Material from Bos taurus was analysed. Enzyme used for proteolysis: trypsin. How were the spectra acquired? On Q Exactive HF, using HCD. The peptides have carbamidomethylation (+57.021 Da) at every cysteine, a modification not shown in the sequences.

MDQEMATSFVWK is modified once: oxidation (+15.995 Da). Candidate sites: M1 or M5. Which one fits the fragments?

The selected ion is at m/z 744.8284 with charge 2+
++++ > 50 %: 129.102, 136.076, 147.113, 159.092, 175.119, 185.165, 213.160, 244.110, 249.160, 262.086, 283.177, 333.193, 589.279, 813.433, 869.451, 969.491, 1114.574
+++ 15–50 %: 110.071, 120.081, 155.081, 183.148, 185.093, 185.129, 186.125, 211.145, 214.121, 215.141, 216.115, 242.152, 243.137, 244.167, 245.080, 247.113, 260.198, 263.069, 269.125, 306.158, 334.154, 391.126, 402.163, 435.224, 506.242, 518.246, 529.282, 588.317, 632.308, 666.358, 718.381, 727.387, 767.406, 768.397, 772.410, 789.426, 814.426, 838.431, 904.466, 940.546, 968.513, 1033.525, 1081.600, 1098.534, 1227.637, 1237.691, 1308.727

Ion evidence (b2 at 263.069, b3 at 391.126 and y8 at 969.491) fits M1, not M5. M1 bears the modification, and the peptide is M(+15.99)DQEMATSFVWK.

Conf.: 0.99
Interpreted peaks: {"147.113": "y1 +K", "333.193": "y2 +W", "666.358": "y5 +SFV", "767.406": "y6 +T", "838.431": "y7 +A", "969.491": "y8 +M", "1098.534": "y9 +E", "263.069": "b2 +M(+15.99)D", "391.126": "b3 +Q", "129.102": "y1-H2O", "120.081": "imm F", "159.092": "imm W"}